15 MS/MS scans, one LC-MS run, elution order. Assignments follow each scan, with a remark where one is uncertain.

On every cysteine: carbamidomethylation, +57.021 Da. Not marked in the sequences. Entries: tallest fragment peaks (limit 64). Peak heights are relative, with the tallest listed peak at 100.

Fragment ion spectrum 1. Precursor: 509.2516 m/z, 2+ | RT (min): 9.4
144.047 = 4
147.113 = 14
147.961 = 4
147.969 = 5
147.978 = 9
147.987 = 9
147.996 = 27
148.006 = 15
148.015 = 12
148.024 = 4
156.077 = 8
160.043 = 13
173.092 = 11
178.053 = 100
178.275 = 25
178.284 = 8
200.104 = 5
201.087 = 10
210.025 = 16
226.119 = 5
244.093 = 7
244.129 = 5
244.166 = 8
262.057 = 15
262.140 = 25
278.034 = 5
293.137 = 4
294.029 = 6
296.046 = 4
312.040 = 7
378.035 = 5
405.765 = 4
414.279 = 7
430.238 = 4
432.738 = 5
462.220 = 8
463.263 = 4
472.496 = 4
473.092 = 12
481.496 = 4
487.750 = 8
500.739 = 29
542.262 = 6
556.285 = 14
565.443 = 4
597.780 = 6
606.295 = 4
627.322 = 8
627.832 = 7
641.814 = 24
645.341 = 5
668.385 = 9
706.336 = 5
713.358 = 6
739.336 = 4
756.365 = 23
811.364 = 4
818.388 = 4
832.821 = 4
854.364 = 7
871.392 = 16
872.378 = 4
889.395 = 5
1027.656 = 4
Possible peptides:
1) [Carbamyl]-RVQEAEDK (high, 85%)
Elemental formula: C40H68N14O17 | Protein match: Centrosomal protein of 162 kDa (CEP162, Q5TB80) | Protein's organism: Homo sapiens | Residues whose order the peaks leave open: V2-E4
Peak assignments:
- y1+, 147.113
- y2-H2O+, 244.129
- y2+, 262.140
- y4+, 462.220
- precursor-NH3++, 500.739
- b4+, 556.285
- b5+, 627.322
- b6-NH3+, 739.336
- b6+, 756.365
- y7+, 818.388
- b7-NH3+, 854.364
- b7+, 871.392

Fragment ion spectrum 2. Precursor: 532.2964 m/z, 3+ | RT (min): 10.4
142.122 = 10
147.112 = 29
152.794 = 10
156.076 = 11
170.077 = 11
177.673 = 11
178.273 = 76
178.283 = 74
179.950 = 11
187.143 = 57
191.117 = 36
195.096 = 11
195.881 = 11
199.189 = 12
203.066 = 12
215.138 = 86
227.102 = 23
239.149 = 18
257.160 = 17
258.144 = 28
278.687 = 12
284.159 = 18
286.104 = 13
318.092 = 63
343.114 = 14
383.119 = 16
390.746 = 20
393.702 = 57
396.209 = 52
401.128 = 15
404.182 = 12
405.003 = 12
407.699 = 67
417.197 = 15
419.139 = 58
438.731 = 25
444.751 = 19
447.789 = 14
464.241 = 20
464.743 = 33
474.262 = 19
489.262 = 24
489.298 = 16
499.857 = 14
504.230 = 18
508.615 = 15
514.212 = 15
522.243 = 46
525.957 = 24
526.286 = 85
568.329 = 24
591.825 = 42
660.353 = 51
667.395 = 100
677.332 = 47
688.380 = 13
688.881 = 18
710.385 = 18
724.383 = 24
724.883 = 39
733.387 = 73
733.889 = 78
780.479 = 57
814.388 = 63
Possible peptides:
1) AFQRSSHLVRHQK picked at isotope +1 (very high, 99%)
Elemental formula: C69H112N26O18 | Protein match: Zinc finger and SCAN domain-containing protein 26 (ZSCAN26, Q16670) | Protein's organism: Homo sapiens | Residues whose order the peaks leave open: A1-F2, Q3-S6
Peak assignments:
- y1+, 147.112
- a2+, 191.117
- y2-H2O+, 257.160
- y2-NH3+, 258.144
- y6++, 390.746
- b7++, 407.699
- b8++, 464.241
- b8++ iso1, 464.743
- precursor-H2O+++, 525.957
- precursor-NH3+++, 526.286
- y4+, 568.329
- b10++, 591.825
- b11++, 660.353
- y5+, 667.395
- b6+, 677.332
- y11++, 688.380
- y11++ iso1, 688.881
- b12++, 724.383
- b12++ iso1, 724.883
- y6+, 780.479
- b7+, 814.388

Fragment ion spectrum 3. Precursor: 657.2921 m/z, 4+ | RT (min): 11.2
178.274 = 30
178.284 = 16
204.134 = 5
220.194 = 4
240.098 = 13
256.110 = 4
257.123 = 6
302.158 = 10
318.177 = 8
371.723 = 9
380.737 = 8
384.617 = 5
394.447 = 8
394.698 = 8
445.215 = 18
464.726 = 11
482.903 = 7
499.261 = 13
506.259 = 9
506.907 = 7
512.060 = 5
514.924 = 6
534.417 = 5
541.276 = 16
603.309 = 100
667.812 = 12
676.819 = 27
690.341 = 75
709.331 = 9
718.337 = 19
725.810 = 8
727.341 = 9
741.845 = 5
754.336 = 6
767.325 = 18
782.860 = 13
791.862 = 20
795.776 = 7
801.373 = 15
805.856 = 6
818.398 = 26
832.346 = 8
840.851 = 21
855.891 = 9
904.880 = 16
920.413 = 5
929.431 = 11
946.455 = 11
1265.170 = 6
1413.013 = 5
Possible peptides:
1) RSSNPPARSQS[Phospho]SDTEQQSPTSGGGK (low, 50%)
2) RSSNPPARSQSS[Phospho]DTEQQSPTSGGGK (very low, 35%)
Protein match: Eukaryotic translation initiation factor 4B (EIF4B, P23588) | Protein's organism: Homo sapiens
Peak assignments for the leading candidate:
- y2+, 204.134
- int(QQ), 257.123
- y7++, 302.158
- y4+, 318.177
- b4+, 445.215
- y10-H2O++, 464.726
- y6+, 506.259
- b10++, 541.276
- y7+, 603.309
- b13-H3PO4++, 676.819
- y8+, 690.341
- b13++, 725.810
- b14-H3PO4++, 727.341
- b14-H2O++, 767.325
- b15-H3PO4++, 791.862
- y9-NH3+, 801.373
- y9+, 818.398
- b15++, 840.851
- b16-H3PO4++, 855.891
- b16++, 904.880
- y10-NH3+, 929.431
- y10+, 946.455

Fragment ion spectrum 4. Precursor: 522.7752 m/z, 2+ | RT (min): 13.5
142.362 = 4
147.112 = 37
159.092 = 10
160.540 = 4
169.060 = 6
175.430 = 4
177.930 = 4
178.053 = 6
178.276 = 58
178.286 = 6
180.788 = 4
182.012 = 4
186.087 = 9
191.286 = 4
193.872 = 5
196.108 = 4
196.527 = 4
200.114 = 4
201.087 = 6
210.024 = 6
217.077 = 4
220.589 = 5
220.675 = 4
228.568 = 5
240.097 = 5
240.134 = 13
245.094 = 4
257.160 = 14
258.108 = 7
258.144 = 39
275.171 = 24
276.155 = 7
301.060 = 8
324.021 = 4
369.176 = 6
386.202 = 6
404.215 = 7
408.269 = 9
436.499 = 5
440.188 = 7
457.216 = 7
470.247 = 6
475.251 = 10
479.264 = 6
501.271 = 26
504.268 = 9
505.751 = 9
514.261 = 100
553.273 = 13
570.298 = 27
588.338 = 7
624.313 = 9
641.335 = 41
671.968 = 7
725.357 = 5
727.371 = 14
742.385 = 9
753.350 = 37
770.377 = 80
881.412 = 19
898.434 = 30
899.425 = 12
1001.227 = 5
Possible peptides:
1) [Carbamyl]-RQEIAEQK (high, 85%)
Elemental formula: C42H73N15O16 | Residues whose order the peaks leave open: Q2-E3
Peak assignments:
- y1+, 147.112
- b1+, 200.114
- int(AE), 201.087
- int(QE-H2O), 240.097
- y2-H2O+, 257.160
- int(QE), 258.108
- y2-NH3+, 258.144
- y2+, 275.171
- y3-H2O+, 386.202
- y3+, 404.215
- b3-NH3+, 440.188
- b3+, 457.216
- y4+, 475.251
- precursor-NH3++, 514.261
- b4-NH3+, 553.273
- b4+, 570.298
- y5+, 588.338
- b5-NH3+, 624.313
- b5+, 641.335
- a6+, 742.385
- b6-NH3+, 753.350
- b6+, 770.377
- b7-NH3+, 881.412
- b7+, 898.434

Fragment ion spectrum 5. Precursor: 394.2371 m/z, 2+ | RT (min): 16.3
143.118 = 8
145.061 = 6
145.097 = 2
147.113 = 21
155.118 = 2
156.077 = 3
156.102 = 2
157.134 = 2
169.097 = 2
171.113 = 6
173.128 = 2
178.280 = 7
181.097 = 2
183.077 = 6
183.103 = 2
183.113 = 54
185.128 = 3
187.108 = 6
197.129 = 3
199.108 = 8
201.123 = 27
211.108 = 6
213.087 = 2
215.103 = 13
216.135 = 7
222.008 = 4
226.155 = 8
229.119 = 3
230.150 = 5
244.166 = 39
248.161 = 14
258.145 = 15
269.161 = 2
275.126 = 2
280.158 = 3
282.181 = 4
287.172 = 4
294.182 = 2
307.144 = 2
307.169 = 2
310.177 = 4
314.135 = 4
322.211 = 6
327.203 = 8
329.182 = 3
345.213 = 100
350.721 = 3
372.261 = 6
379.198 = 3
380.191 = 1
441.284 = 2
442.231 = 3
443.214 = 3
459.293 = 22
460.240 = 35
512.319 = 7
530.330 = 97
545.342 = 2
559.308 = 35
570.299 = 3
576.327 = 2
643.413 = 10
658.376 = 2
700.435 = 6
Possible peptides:
1) SGIASKPK (very high, 99%)
Elemental formula: C34H62N10O11 | Protein match: Disks large-associated protein 5 (DLGAP5, Q15398) | Protein's organism: Homo sapiens | Residues whose order the peaks leave open: none
Peak assignments:
- b2+, 145.061
- y1+, 147.113
- y2-H2O+, 226.155
- y4++, 230.150
- y2+, 244.166
- b3+, 258.145
- int(ASK-H2O), 269.161
- int(ASK), 287.172
- y6++, 322.211
- b4+, 329.182
- y7++, 350.721
- y3+, 372.261
- y4-H2O+, 441.284
- y4+, 459.293
- y5-H2O+, 512.319
- y5+, 530.330
- y6+, 643.413
- y7+, 700.435

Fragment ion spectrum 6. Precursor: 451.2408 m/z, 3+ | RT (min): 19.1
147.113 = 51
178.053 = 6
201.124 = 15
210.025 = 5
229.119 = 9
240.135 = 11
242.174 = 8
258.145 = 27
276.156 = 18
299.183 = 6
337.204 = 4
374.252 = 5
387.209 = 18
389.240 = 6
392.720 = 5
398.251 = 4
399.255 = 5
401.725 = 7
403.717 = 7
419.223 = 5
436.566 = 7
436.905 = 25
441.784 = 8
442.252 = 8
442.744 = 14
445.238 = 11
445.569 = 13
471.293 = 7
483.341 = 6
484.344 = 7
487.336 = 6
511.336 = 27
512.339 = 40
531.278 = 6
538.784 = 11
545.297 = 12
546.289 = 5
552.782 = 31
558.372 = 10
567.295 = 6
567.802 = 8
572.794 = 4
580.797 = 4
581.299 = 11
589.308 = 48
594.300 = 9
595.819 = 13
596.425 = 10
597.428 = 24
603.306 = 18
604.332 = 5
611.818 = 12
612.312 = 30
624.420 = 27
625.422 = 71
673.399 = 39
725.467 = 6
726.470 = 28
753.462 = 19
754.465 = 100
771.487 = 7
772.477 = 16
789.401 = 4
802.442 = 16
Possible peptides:
1) [Carbamyl]-TTTRFRPSNTK (very low, 35%)
Peak assignments:
- y1+, 147.113
- b6++, 403.717
- precursor-H2O+++, 445.238
- precursor-NH3+++, 445.569
- y9-NH3++, 545.297
- y5+, 546.289
- b9++, 552.782
- b10-H2O++, 594.300
- y10-NH3++, 595.819
- b10++, 603.306
- y10++, 604.332
- b6-NH3+, 789.401

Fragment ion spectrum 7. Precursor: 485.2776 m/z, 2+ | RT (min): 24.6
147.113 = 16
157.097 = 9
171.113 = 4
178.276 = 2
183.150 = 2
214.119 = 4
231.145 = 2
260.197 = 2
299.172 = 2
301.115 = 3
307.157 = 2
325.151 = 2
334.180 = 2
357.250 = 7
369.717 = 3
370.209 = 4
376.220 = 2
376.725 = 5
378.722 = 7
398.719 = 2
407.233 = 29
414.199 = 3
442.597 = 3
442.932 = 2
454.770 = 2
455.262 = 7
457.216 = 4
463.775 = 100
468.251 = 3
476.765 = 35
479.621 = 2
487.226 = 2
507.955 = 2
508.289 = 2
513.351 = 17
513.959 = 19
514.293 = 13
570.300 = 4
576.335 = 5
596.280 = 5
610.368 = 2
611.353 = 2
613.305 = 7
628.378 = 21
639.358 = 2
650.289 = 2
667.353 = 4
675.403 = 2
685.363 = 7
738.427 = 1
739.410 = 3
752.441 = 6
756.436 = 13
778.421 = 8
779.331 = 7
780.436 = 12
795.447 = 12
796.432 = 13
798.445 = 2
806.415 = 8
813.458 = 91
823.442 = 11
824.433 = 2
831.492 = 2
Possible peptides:
1) [Carbamyl]-LGQDRPIK (high, 85%)
Elemental formula: C41H72N14O13 | Residues whose order the peaks leave open: none
Peak assignments:
- y1+, 147.113
- b1+, 157.097
- b2+, 214.119
- y2+, 260.197
- int(GQD), 301.115
- b5++, 307.157
- b3-NH3+, 325.151
- y3+, 357.250
- y6-H2O++, 369.717
- y6-NH3++, 370.209
- y6++, 378.722
- y7-NH3++, 398.719
- y7++, 407.233
- int(GQDR), 457.216
- precursor-NH3++, 476.765
- y4+, 513.351
- b5-NH3+, 596.280
- y5-H2O+, 610.368
- y5-NH3+, 611.353
- b5+, 613.305
- y5+, 628.378
- y6-H2O+, 738.427
- y6-NH3+, 739.410
- y6+, 756.436
- y7-H2O+, 795.447
- y7-NH3+, 796.432
- b7-NH3+, 806.415
- y7+, 813.458
- b7+, 823.442

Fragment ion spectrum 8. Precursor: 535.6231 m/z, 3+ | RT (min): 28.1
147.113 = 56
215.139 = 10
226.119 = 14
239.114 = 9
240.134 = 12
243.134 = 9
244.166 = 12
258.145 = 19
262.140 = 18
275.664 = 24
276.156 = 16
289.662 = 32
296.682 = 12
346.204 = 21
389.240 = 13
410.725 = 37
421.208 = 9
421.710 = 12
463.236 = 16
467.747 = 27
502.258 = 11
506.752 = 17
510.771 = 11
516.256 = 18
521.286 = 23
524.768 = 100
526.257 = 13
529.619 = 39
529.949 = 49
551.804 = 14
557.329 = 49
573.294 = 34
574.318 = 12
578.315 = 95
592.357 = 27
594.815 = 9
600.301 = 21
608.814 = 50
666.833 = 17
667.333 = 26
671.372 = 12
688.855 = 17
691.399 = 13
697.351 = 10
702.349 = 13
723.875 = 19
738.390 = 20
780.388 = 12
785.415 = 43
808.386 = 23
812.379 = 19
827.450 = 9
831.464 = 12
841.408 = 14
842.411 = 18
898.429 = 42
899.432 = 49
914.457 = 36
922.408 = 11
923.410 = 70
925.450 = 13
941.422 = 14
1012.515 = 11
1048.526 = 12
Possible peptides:
1) [Carbamyl]-AIRGHLENNPALEK (moderate, 70%)
Peak assignments:
- y1+, 147.113
- int(LE-CO), 215.139
- int(LE), 243.134
- y2-H2O+, 258.145
- y2+, 276.156
- b5++, 289.662
- b6++, 346.204
- y3+, 389.240
- b7++, 410.725
- b8++, 467.747
- b9-NH3++, 516.256
- b9++, 524.768
- precursor-H2O+++, 529.619
- precursor-NH3+++, 529.949
- y5+, 557.329
- b10++, 573.294
- b5+, 578.315
- b11-NH3++, 600.301
- b11++, 608.814
- y6+, 671.372
- b6+, 691.399
- y7+, 785.415
- y8+, 914.457
- b9+, 1048.526

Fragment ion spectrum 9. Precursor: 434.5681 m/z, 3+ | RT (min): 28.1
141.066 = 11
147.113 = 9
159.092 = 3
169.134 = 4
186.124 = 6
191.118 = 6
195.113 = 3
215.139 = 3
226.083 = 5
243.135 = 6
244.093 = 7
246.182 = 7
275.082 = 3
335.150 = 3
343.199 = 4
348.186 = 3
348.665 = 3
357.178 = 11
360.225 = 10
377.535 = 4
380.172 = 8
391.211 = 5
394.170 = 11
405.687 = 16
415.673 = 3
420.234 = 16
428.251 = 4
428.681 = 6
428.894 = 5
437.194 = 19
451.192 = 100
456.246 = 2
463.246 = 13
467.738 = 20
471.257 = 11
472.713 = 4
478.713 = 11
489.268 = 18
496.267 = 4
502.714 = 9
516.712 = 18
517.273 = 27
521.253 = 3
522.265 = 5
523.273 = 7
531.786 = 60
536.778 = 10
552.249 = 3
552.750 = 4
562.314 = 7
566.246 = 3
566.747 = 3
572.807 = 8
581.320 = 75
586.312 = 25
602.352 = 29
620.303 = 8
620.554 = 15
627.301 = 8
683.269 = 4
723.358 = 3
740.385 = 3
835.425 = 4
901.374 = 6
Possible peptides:
1) [Carbamyl]-PVARSWVCRK (moderate, 80%)
Peak assignments:
- b1+, 141.066
- y1+, 147.113
- W immonium, 159.092
- b7++, 420.234
- precursor-NH3+++, 428.894
- y3+, 463.246
- y7++, 496.267
- y8-NH3++, 523.273
- y8++, 531.786
- y4+, 562.314
- y9-NH3++, 572.807
- y9++, 581.320
- b6-NH3+, 723.358
- b6+, 740.385
- y6+, 835.425

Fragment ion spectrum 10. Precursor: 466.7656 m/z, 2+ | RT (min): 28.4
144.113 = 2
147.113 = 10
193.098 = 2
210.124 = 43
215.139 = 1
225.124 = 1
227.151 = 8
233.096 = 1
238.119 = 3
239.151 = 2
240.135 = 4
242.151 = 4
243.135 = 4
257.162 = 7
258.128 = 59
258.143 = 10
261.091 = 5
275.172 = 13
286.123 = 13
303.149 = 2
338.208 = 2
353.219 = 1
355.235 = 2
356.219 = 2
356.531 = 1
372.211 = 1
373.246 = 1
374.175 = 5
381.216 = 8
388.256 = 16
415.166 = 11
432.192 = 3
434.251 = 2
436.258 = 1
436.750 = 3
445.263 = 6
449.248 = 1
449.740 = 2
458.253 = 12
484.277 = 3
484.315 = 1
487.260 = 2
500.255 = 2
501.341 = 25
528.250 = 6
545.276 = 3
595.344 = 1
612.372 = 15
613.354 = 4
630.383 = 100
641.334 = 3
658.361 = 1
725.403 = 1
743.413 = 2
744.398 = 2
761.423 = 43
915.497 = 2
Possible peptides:
1) [Carbamyl]-KMELLQK (high, 90%)
Elemental formula: C40H73N11O12S | Residues whose order the peaks leave open: none
Peak assignments:
- a1+, 144.113
- y1+, 147.113
- int(EL-CO), 215.139
- int(EL-H2O), 225.124
- int(ME-CO), 233.096
- int(LQ), 242.151
- int(EL), 243.135
- y2-H2O+, 257.162
- y2-NH3+, 258.143
- int(ME), 261.091
- y2+, 275.172
- b2-NH3+, 286.123
- b2+, 303.149
- int(ELL-H2O), 338.208
- int(LLQ), 355.235
- int(ELL), 356.219
- y6-H2O++, 372.211
- int(MEL), 374.175
- y6++, 381.216
- y3+, 388.256
- b3-NH3+, 415.166
- b3+, 432.192
- precursor-NH3++, 458.253
- int(ELLQ), 484.277
- y4-NH3+, 484.315
- int(MELL), 487.260
- y4+, 501.341
- b4-NH3+, 528.250
- b4+, 545.276
- y5-H2O+, 612.372
- y5-NH3+, 613.354
- y5+, 630.383
- b5-NH3+, 641.334
- b5+, 658.361
- y6-H2O+, 743.413
- y6-NH3+, 744.398
- y6+, 761.423

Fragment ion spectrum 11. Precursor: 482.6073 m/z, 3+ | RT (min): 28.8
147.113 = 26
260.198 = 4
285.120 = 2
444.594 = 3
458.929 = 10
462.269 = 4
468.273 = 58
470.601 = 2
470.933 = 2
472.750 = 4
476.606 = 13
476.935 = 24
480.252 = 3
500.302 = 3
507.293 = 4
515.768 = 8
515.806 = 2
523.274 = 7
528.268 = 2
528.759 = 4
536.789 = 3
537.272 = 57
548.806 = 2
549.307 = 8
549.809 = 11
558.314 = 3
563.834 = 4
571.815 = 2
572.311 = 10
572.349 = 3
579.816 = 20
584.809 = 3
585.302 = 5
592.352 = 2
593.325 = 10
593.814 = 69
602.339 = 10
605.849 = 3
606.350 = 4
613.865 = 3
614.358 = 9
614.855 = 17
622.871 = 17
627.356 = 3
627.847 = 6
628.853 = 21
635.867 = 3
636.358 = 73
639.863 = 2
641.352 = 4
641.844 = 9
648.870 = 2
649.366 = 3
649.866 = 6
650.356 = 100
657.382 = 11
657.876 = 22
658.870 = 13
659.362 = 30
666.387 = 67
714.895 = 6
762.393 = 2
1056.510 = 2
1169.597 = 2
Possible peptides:
1) [Carbamyl]-ASTLSRREELLK (moderate, 80%)
Peak assignments:
- y1+, 147.113
- y2+, 260.198
- b3-H2O+, 285.120
- y11+++, 444.594
- b8++, 472.750
- precursor-H2O+++, 476.606
- precursor-NH3+++, 476.935
- y8-NH3++, 507.293
- y8++, 515.806
- b9-H2O++, 528.268
- b9-NH3++, 528.759
- b9++, 537.272
- y9-NH3++, 563.834
- y9++, 572.349
- b10-H2O++, 584.809
- b10-NH3++, 585.302
- b10++, 593.814
- y10-H2O++, 613.865
- y10-NH3++, 614.358
- y10++, 622.871
- b11-H2O++, 641.352
- b11-NH3++, 641.844
- b11++, 650.356
- y11-H2O++, 657.382
- y11-NH3++, 657.876
- y11++, 666.387
- b9-NH3+, 1056.510
- b10-NH3+, 1169.597

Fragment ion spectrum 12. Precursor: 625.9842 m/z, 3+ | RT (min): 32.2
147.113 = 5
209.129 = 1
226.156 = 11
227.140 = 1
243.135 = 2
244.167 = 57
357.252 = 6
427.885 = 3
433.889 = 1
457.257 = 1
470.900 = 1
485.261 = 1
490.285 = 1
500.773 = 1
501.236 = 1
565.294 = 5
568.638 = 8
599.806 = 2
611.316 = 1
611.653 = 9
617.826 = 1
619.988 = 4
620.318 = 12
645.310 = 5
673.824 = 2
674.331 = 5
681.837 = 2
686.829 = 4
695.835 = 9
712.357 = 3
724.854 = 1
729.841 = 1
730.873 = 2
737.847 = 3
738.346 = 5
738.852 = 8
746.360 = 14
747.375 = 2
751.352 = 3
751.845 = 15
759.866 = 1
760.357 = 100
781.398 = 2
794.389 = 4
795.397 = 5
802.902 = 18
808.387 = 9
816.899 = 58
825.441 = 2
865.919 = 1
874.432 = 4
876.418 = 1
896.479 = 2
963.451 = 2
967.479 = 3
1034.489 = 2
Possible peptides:
1) [Carbamyl]-ERRPFLASECTELPK (low, 60%)
Peak assignments:
- y1+, 147.113
- y2-H2O+, 226.156
- y2-NH3+, 227.140
- b3++, 243.135
- y2+, 244.167
- y3+, 357.252
- b7++, 457.257
- b3+, 485.261
- b8++, 500.773
- b9++, 565.294
- y14+++, 568.638
- precursor-H2O+++, 619.988
- precursor-NH3+++, 620.318
- b10++, 645.310
- b11-H2O++, 686.829
- b11++, 695.835
- b5-NH3+, 712.357
- y6+, 747.375
- b12-H2O++, 751.352
- b12-NH3++, 751.845
- b12++, 760.357
- b13-NH3++, 808.387
- b13++, 816.899
- b6-NH3+, 825.441
- y7+, 876.418
- b7-NH3+, 896.479
- y8+, 963.451
- y9+, 1034.489

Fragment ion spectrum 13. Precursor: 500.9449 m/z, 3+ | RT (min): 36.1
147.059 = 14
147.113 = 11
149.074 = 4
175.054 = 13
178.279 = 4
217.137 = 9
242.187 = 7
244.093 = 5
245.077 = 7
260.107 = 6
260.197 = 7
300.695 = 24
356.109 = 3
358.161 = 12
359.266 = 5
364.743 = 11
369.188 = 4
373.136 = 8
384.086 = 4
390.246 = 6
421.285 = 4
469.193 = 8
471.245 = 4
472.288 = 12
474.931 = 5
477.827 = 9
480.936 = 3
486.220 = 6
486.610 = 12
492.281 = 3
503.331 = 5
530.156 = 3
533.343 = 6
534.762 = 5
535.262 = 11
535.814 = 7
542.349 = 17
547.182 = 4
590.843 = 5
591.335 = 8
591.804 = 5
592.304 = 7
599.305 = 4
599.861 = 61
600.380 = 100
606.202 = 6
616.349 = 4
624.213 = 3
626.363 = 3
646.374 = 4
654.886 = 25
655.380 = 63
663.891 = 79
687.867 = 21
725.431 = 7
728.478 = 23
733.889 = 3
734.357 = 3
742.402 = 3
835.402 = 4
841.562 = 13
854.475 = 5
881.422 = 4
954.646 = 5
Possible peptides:
1) [Carbamyl]-MQDELLKPISRK (high, 90%)
Elemental formula: C64H113N19O20S | Protein match: Little elongation complex subunit 2 (ICE2, Q659A1) | Protein's organism: Homo sapiens | Residues whose order the peaks leave open: S10-R11
Peak assignments:
- a1+, 147.059
- y1+, 147.113
- b1+, 175.054
- int(LK), 242.187
- int(QD), 244.093
- int(DE), 245.077
- y5++, 300.695
- int(DEL), 358.161
- y6++, 364.743
- int(QDE), 373.136
- y3+, 390.246
- y7++, 421.285
- int(DELL), 471.245
- y8++, 477.827
- int(QDEL), 486.220
- y4+, 503.331
- b4-NH3+, 530.156
- y9-H2O++, 533.343
- y9++, 542.349
- b4+, 547.182
- y10++, 599.861
- y5+, 600.380
- y11-H2O++, 654.886
- y11-NH3++, 655.380
- y11++, 663.891
- y6+, 728.478
- y7+, 841.562
- y8+, 954.646

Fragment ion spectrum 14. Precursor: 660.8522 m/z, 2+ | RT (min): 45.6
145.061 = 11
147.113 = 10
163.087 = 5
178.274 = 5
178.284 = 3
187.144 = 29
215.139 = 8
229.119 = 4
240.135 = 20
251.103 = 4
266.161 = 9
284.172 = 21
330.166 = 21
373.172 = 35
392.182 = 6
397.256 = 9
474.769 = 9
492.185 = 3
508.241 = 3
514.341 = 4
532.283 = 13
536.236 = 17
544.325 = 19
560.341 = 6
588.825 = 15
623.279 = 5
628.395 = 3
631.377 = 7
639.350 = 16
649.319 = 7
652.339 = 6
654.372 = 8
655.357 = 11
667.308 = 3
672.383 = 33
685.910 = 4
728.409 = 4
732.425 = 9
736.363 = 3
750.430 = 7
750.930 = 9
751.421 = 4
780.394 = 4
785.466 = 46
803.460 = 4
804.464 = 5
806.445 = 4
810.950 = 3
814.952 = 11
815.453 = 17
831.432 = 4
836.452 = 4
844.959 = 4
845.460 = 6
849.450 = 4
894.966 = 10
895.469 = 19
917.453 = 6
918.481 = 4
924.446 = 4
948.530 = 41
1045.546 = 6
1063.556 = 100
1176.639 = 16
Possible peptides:
1) [Carbamyl]-TIDYIQFLHK (high, 90%)
Elemental formula: C62H93N15O17 | Residues whose order the peaks leave open: none
Peak assignments:
- b1+, 145.061
- y1+, 147.113
- int(ID), 229.119
- b2-H2O+, 240.135
- y2-H2O+, 266.161
- y2+, 284.172
- b3+, 373.172
- int(IDY), 392.182
- y3+, 397.256
- y7++, 474.769
- a4+, 508.241
- y8++, 532.283
- b4+, 536.236
- y4+, 544.325
- y9++, 588.825
- b5+, 649.319
- precursor-NH3++, 652.339
- y5-NH3+, 655.357
- y5+, 672.383
- y6+, 785.466
- b7+, 924.446
- y7+, 948.530
- y8-H2O+, 1045.546
- y8+, 1063.556
- y9+, 1176.639

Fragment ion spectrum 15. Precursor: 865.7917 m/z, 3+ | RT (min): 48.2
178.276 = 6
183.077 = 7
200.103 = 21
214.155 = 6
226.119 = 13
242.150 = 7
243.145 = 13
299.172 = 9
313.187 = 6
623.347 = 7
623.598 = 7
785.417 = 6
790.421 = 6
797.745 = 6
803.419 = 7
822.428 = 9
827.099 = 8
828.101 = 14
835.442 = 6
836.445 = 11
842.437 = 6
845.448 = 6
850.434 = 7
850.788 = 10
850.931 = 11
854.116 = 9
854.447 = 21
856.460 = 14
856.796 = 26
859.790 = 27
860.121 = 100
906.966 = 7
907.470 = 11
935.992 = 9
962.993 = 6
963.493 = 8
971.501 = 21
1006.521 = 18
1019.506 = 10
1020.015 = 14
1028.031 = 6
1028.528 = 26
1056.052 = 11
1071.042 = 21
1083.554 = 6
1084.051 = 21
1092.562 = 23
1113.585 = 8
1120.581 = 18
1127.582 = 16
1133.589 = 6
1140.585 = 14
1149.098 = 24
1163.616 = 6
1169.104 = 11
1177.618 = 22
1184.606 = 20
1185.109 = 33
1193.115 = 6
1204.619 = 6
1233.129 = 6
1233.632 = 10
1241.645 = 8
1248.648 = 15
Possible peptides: none found

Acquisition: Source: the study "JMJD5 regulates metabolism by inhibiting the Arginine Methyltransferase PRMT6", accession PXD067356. The study covers Homo sapiens and Mus musculus. Recorded for this sample: genotype: JMJD5 catalytically dead mutant. Cleavage enzyme: trypsin. Precursors were fragmented using HCD; instrument: Orbitrap Fusion Lumos.